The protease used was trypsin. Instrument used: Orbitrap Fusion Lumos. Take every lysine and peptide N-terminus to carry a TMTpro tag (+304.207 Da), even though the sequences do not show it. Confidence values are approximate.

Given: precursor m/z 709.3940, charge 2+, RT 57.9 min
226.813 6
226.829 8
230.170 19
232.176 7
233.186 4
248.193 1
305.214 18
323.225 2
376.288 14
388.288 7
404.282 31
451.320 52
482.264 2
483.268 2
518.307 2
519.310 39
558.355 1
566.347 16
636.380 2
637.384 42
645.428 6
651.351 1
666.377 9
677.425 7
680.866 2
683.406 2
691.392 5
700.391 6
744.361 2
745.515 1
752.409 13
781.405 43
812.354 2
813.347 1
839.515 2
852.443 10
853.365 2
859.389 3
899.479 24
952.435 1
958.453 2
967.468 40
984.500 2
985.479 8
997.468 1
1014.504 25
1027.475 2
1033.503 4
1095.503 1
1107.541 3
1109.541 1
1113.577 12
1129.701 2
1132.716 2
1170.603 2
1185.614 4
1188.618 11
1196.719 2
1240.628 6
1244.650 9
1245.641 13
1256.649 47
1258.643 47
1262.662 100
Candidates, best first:
- VDFDADK (99%)
Mods: only the fixed ones
Theoretical neutral mass: 1416.7746 Da
Precursor mass error: -0.8 ppm
Intensity explained: 50%
Cleavages seen: 6 of 6
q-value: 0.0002
Assignments:
451.320: y1
781.405: b4
637.384: y3
967.468: b6
519.310: b2
404.282: b1
1014.504: y6
899.479: y5
305.214: cleaved tag
566.347: y2
376.288: a1
752.409: y4
852.443: b5
666.377: b3
700.391: precursor-18(2+)